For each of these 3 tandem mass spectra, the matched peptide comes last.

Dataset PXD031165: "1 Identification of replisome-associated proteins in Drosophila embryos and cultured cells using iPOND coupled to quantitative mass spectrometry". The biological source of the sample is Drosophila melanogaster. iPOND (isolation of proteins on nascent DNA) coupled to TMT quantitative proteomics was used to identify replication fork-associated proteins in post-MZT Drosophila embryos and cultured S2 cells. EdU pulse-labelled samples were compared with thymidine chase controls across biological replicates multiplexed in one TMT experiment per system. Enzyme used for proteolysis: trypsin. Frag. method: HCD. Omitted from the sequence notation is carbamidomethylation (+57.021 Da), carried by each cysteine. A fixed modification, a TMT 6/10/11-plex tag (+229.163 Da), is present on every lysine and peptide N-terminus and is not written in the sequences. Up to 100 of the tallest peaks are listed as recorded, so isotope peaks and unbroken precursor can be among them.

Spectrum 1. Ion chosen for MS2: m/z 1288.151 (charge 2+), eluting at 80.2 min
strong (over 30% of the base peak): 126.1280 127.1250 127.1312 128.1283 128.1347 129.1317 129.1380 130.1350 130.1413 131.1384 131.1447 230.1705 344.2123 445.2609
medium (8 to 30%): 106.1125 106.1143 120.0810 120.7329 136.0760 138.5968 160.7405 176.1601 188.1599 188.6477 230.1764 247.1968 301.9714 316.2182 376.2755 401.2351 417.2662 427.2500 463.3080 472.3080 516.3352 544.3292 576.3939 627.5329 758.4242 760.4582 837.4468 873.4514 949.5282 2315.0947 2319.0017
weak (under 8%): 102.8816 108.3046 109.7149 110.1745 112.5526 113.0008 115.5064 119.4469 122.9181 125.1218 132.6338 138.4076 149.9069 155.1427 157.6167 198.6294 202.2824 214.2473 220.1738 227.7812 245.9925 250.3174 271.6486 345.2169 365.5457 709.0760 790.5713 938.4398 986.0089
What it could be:
  NTVVDDSQTAYQDAFDISK 0.90
Modified residues: only the fixed ones
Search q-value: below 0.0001
Identified fragments: 130.1413 -> tag reporter; 131.1384 -> tag reporter; 230.1705 -> whole tag; 127.1250 -> tag reporter; 129.1380 -> tag reporter; 128.1283 -> tag reporter; 445.2609 -> b2; 129.1317 -> tag reporter; 126.1280 -> tag reporter; 127.1312 -> tag reporter; 130.1350 -> tag reporter; 128.1347 -> tag reporter; 344.2123 -> b1; 131.1447 -> tag reporter; 417.2662 -> a2; 576.3939 -> y3; 544.3292 -> b3; 463.3080 -> y2; 136.0760 -> imm(Y); 316.2182 -> a1; 516.3352 -> a3; 873.4514 -> b6; 427.2500 -> b2-H2O; 376.2755 -> y1; 758.4242 -> b5; 120.0810 -> imm(F); 345.2169 -> b1 isotope

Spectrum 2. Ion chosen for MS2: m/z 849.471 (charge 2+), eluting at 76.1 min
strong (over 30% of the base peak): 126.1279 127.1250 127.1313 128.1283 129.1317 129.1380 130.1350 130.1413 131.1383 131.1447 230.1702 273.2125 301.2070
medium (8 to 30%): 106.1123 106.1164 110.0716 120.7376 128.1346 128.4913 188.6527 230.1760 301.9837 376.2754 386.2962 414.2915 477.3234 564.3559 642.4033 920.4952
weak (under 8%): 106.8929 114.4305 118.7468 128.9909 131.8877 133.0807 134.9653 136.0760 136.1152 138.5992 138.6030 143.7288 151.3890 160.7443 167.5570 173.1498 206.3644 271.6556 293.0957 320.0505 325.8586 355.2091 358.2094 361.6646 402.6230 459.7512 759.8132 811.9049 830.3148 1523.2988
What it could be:
  AILDYDVDSTK 0.99
Modified residues: only the fixed ones
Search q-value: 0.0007
Identified fragments: 130.1413 -> tag reporter; 230.1702 -> whole tag; 131.1383 -> tag reporter; 129.1380 -> tag reporter; 130.1350 -> tag reporter; 127.1250 -> tag reporter; 301.2070 -> b1; 128.1283 -> tag reporter; 129.1317 -> tag reporter; 131.1447 -> tag reporter; 273.2125 -> a1; 126.1279 -> tag reporter; 127.1313 -> tag reporter; 642.4033 -> b4; 414.2915 -> b2; 128.1346 -> tag reporter; 564.3559 -> y3; 386.2962 -> a2; 920.4952 -> b6; 477.3234 -> y2; 376.2754 -> y1; 136.0760 -> imm(Y)

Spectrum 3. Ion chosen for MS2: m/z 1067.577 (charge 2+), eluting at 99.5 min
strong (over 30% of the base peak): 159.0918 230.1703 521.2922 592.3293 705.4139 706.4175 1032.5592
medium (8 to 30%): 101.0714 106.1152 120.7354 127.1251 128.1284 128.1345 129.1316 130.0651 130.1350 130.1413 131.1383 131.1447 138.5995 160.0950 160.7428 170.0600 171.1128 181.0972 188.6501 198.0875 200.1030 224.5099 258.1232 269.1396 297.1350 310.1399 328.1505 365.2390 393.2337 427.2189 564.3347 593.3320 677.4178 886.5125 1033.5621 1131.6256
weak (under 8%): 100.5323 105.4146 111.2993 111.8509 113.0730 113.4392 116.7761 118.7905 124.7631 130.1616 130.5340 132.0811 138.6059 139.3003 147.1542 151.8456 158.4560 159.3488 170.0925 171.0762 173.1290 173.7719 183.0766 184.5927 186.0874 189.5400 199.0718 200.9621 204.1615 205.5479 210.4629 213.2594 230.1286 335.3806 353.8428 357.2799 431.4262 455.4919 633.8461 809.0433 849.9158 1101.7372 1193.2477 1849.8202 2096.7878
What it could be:
  YQALPTEVAQWAQSSLI 0.90
Modified residues: only the fixed ones
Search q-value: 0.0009
Identified fragments: 592.3293 -> b3; 705.4139 -> b4; 159.0918 -> imm(W); 521.2922 -> b2; 230.1703 -> whole tag; 706.4175 -> b4 isotope; 1032.5592 -> b7; 393.2337 -> b1; 593.3320 -> b3 isotope; 310.1399 -> internal PTE-H2O; 200.1030 -> internal QA; 677.4178 -> a4; 328.1505 -> internal PTE; 564.3347 -> a3; 130.1413 -> tag reporter; 127.1251 -> tag reporter; 101.0714 -> imm(Q); 131.1447 -> tag reporter; 128.1284 -> tag reporter; 131.1383 -> tag reporter; 427.2189 -> internal PTEV; 1033.5621 -> b7 isotope; 365.2390 -> a1; 129.1316 -> tag reporter; 128.1345 -> tag reporter; 258.1232 -> internal WA; 171.1128 -> internal VA; 130.1350 -> tag reporter; 1131.6256 -> b8; 160.0950 -> imm(W) isotope; 230.1286 -> internal WA-CO